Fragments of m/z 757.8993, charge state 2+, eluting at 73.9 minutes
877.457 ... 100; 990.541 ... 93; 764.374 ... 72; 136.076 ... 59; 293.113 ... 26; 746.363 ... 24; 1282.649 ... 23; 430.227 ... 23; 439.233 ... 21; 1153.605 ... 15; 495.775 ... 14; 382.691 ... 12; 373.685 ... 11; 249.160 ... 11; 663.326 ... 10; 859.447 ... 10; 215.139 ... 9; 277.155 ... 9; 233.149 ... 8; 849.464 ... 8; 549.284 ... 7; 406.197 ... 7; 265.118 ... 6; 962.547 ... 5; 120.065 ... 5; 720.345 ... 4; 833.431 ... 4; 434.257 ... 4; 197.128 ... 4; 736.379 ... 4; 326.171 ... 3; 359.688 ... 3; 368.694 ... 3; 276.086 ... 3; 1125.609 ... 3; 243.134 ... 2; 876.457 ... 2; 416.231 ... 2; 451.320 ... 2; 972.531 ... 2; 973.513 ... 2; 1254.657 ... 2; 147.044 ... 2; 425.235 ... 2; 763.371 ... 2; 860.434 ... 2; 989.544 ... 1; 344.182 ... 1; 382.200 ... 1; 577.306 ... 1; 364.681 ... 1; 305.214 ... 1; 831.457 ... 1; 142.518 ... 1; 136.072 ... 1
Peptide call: (tmtpro)-EDNTLLYEIT
Confidence in the match: confident, 99%
Also possible: -
Monoisotopic mass: 1513.7836 Da
Precursor error: +0.3 ppm
Explained intensity: 81%
Cleavages seen: 9 of 9
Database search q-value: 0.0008
From protein: WASH complex subunit 5 (Washc5, Q8C2E7)
Location: 1005-1014
Organism: Mus musculus
Cleavage: one end was not made by the enzyme
Identified fragments:
- y1+, 120.065
- imm Y, 136.076
- y2-H2O+, 215.139
- y2+, 233.149
- int EI, 243.134
- int LY-CO, 249.160
- int YE-CO, 265.118
- int LY, 277.155
- int YE, 293.113
- intact tag, 305.214
- y3-H2O+, 344.182
- int LYE, 406.197
- b1+, 434.257
- b2+, 549.284
- b3+, 663.326
- a4+, 736.379
- b4-H2O+, 746.363
- b4+, 764.374
- a5+, 849.464
- b5-H2O+, 859.447
- b5-NH3+, 860.434
- b5+, 877.457
- a6+, 962.547
- b6-H2O+, 972.531
- b6-NH3+, 973.513
- b6+, 990.541
- a7+, 1125.609
- b7+, 1153.605
- a8+, 1254.657
- b8+, 1282.649

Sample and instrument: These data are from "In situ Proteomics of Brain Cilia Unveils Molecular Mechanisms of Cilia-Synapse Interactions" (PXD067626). The sample originates from Mus musculus. Recorded for this sample: extract: streptavidin-enriched biotinylated proteins; fraction: fraction 1. enzyme=trypsin. Peptides were fragmented with HCD.